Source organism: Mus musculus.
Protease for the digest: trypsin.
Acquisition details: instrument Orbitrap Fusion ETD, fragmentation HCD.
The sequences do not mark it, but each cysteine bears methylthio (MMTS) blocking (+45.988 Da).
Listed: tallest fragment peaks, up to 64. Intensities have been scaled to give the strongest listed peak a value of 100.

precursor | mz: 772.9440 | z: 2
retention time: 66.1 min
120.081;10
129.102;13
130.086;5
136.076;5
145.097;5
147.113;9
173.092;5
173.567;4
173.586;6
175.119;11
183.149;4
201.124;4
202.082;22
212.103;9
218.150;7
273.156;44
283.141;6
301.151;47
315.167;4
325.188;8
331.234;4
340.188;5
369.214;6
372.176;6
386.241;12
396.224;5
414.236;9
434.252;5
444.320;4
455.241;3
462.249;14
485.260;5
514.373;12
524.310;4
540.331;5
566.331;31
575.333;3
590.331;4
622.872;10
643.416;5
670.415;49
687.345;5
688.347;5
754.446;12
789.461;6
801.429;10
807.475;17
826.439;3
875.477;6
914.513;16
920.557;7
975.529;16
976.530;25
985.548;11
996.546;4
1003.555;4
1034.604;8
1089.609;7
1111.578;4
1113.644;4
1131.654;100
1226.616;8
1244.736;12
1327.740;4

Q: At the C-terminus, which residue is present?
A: The residue is lysine (K).

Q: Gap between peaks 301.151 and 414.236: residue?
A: Difference 113.085, in line with leucine or isoleucine (L/I) (residue mass 113.084).

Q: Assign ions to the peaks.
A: 1131.654 (y10) | 670.415 (y6) | 301.151 (b4) | 273.156 (a4) | 566.331 (y10(2+)) | 202.082 (b3) | 807.475 (y7) | 462.249 (int(PNIH)) | 129.102 (y1-H2O) | 1244.736 (y11) | 386.241 (a5) | 622.872 (y11(2+)) | 414.236 (b5) | 147.113 (y1) | 212.103 (int(PN)) | 325.188 (int(LPN)) | 1034.604 (y9) | 218.150 (y2) | 920.557 (y8) | 875.477 (b9) | 789.461 (y7-H2O) | 283.141 (b4-H2O) | 130.086 (y1-NH3) | 340.188 (int(PEL)) | 396.224 (b5-H2O) | 688.347 (int(PNIHPE)) | 331.234 (y3) | 444.320 (y4) | 201.124 (y2-NH3) | 1113.644 (y10-H2O) | 1327.740 (b13) | 524.310 (int(PELLA))

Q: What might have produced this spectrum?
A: SGGVLPNIHPELLAK (almost certain)

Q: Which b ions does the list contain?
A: b3, b4, b5, b9 and b13.

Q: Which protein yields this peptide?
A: Core histone macro-H2A.1 (Macroh2a1, Q9QZQ8), residues 102 to 116.

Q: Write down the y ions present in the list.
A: y1, y2, y3, y4, y6, y7, y8, y9, y10 and y11.

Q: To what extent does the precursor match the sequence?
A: Compared with the calculated m/z (772.9434), the error amounts to +0.8 ppm.